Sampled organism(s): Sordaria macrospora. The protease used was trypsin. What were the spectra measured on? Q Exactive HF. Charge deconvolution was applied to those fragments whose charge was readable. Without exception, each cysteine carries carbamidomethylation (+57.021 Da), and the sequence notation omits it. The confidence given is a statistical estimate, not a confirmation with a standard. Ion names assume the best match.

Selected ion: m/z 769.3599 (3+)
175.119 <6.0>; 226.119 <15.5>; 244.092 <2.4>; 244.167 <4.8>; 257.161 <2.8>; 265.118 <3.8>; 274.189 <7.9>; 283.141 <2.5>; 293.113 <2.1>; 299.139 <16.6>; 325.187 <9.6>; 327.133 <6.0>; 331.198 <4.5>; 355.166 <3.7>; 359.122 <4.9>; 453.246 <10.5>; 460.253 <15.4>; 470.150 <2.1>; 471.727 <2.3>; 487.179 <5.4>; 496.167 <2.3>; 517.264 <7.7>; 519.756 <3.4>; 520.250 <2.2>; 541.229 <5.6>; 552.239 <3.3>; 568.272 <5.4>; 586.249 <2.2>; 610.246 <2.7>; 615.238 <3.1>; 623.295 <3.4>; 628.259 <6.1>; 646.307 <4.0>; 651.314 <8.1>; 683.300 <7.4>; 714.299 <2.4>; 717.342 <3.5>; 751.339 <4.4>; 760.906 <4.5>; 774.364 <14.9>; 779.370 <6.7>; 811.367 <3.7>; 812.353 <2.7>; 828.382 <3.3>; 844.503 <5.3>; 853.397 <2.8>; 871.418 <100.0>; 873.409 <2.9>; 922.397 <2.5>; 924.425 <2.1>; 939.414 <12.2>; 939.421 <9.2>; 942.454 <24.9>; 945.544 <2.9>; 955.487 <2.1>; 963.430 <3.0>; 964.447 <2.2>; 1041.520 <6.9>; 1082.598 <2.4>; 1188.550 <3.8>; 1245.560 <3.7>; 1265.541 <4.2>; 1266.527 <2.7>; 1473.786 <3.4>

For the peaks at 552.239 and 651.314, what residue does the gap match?
For a gap of 99.075, the match is valine (V), with residue mass 99.068.

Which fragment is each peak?
y2: 244.167
y3: 331.198
y5: 517.264
y6: 646.307
y7: 717.342
y8: 774.364
y9: 871.418
y10: 942.454
y10++: 471.727
y11: 1041.520
y16++: 828.382
b2: 327.133
b4: 552.239
b5: 651.314
b6: 779.370
b10: 1265.541
y9-H2O: 853.397
a2: 299.139
PQ internal: 226.119
QD internal: 244.092
PQV internal: 325.187
QDD internal: 359.122
PQVQ internal: 453.246
QDDQ internal: 487.179
PGAEGE internal: 541.229
PQVQD internal: 568.272
PQVQDD internal: 683.300

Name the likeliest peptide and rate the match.
YYPQVQDDQQVAPGAEGESPK
Estimated probability: 0.99

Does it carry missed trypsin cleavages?
No.

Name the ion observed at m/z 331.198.
The peak at m/z 331.198 comes from y3, that is, the last 3 residues (SPK), charge 1+.

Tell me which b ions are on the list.
b2, b4, b5, b6 and b10.